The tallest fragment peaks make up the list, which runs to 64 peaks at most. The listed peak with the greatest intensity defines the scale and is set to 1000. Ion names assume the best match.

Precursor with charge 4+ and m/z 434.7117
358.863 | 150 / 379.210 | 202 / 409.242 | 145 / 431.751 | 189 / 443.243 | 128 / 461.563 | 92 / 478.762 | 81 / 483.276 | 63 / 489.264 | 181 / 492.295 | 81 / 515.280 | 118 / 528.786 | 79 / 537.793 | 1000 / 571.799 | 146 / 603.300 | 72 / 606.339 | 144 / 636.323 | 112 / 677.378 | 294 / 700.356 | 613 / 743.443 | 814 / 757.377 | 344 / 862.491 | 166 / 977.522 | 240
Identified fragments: [(603.30, "y5"), (700.36, "y6 +P"), (443.24, "y7(2+) +K[Carbamidomethyl]"), (478.76, "y8(2+) +A"), (571.80, "y9(2+) +W"), (636.32, "y10(2+) +E")]
Leading candidate: TSFEEWAK[Carbamidomethyl]PGHFSR, 0.30 or TSFEEWAKPGH[Carbamidomethyl]FSR, 0.05
Too few site-determining ions to place the modification firmly.

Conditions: Taxonomy: Arabidopsis thaliana. The sample: strain: Col-0; time: 2.5 weeks growth; medium: soil, 16 hour photoperiod. Digestion of the proteins employed trypsin. Analysis was carried out on Q Exactive.